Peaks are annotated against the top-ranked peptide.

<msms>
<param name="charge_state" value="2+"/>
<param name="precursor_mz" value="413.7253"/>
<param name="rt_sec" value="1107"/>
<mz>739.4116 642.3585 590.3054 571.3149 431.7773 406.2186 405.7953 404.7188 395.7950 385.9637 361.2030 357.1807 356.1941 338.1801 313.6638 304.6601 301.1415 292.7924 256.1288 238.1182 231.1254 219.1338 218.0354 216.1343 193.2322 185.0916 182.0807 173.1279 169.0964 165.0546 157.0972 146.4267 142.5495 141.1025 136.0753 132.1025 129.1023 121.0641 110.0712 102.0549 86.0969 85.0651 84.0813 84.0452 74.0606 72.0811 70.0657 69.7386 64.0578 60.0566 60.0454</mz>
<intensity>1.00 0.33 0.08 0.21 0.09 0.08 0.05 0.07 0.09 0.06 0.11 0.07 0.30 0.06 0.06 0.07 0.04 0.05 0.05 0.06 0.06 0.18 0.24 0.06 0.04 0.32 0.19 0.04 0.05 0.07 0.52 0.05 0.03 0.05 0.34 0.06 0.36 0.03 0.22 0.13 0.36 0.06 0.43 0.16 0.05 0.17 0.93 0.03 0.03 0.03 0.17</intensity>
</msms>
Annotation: 60.0454 = a1 | 70.0657 = imm P | 84.0813 = imm K-NH3 | 86.0969 = imm L/I | 110.0712 = imm H | 132.1025 = y1 | 141.1025 = int. PA-CO | 157.0972 = a2 | 169.0964 = int. PA | 185.0916 = b2 | 216.1343 = int. SK | 219.1338 = y2 | 238.1182 = b3-H2O | 256.1288 = b3 | 304.6601 = b6^2 | 338.1801 = y3-H2O | 356.1941 = y3 | 361.2030 = y7-H2O^2 | 404.7188 = prec-H2O^2 | 571.3149 = y5 | 590.3054 = b6-H2O | 642.3585 = y6 | 739.4116 = y7
Best hit: SPASKHSL
Est. probability: 0.99
Monoisotopic mass: 825.4345 Da | Mass error: +1.9 ppm | Intensity explained: 68% | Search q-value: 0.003 | Source protein: Regulator of G-protein signaling 12 (RGS12, O14924) | Residues: 850-857 | Species: Homo sapiens | Stretches of unproven order: S4-K5

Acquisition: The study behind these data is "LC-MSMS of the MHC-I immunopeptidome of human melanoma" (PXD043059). Source species: Homo sapiens. Recorded for this sample: extract: MHC class I immunoprecipitated peptides. Peptides analyzed as is, no protease digest. MS used: orbitrap.